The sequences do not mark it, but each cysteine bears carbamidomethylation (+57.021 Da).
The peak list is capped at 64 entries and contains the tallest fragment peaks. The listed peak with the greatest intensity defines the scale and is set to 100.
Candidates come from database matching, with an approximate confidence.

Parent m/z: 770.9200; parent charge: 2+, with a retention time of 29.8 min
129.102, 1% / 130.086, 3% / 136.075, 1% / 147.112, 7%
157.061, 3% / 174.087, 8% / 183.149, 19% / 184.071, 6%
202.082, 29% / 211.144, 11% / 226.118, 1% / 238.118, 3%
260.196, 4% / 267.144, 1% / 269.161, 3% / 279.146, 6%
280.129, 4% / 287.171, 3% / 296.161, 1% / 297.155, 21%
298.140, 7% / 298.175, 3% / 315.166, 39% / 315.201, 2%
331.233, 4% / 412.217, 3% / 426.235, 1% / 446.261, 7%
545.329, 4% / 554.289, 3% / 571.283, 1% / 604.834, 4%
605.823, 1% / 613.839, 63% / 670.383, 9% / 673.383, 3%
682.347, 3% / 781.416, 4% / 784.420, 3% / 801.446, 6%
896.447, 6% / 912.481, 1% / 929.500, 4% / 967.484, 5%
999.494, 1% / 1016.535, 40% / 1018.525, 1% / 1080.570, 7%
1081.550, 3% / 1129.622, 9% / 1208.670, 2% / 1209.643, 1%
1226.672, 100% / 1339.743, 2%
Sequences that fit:
1. NSLPISQQQVDAIK	secure, 99%
PTMs: none
Formula: C66H113N19O23
Explained intensity: 89%
Neutral mass: 1539.825 Da
Peak identities: y(11) 1226.672; y(11)++ 613.839; y(9) 1016.535; b(3) 315.166; b(2) 202.082; b(3)-H2O 297.155; int. LP-CO 183.149; int. LP 211.144; y(12)++ 670.383; y(10) 1129.622; a(2) 174.087; b(3)-NH3 298.140; y(4) 446.261; y(1) 147.112; y(7) 801.446; b(2)-H2O 184.071; y(11)-H2O++ 604.834; y(8) 929.500; y(3) 331.233; y(5) 545.329; y(2) 260.196; y(6) 673.383; b(4) 412.217; int. PISQQQ 682.347; int. PISQQ 554.289; int. SLP 298.175; y(1)-NH3 130.086; y(7)-NH3 784.420; a(3) 287.171; y(11)-H2O 1208.670; y(12) 1339.743; int. PISQ 426.235; y(11)-NH3 1209.643; y(1)-H2O 129.102; y(8)-NH3 912.481

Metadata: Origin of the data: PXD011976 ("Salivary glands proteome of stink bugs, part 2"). Taxon: Nezara viridula. Sample details: material: salivary glands; sex and stage: mature female; extract: soluble protein extract, trypsin digest. The proteins had been digested by trypsin. Which instrument? Q Exactive Plus.